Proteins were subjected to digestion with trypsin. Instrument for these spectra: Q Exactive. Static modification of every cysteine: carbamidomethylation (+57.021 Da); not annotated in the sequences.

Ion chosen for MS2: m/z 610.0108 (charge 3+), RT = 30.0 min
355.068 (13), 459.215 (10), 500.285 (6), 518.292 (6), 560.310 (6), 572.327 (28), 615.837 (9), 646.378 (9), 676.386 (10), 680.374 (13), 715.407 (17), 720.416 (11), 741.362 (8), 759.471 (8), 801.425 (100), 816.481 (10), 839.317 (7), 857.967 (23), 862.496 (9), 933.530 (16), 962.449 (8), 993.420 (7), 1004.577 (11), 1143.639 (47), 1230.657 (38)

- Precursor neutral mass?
  M = (m/z − 1.00728) × 3 = 1827.011 Da.

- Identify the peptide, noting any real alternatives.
  LLGDAKSPTEGLKELEK (confidence 99%)

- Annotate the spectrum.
  * 500.285 = y4-H2O
* 518.292 = y4
* 572.327 = y10++
* 615.837 = y11++
* 646.378 = y5
* 715.407 = y13++
* 759.471 = y6
* 801.425 = y15++
* 816.481 = y7
* 857.967 = y16++
* 1143.639 = y10
* 1230.657 = y11

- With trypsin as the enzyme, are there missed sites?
  Count: 2. Location: after K6 and K13.

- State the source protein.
  Tryptophan synthase alpha chain, chloroplastic (TSA1, Q42529), residues 286 to 302 (shared; other genes: 2).

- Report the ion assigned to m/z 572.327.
  m/z 572.327 corresponds to y10++, i.e. the last 10 residues (PTEGLKELEK), charge 2+.

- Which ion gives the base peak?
  The identity of the m/z 801.425 peak is y15++: the last 15 residues (GDAKSPTEGLKELEK), charge 2+.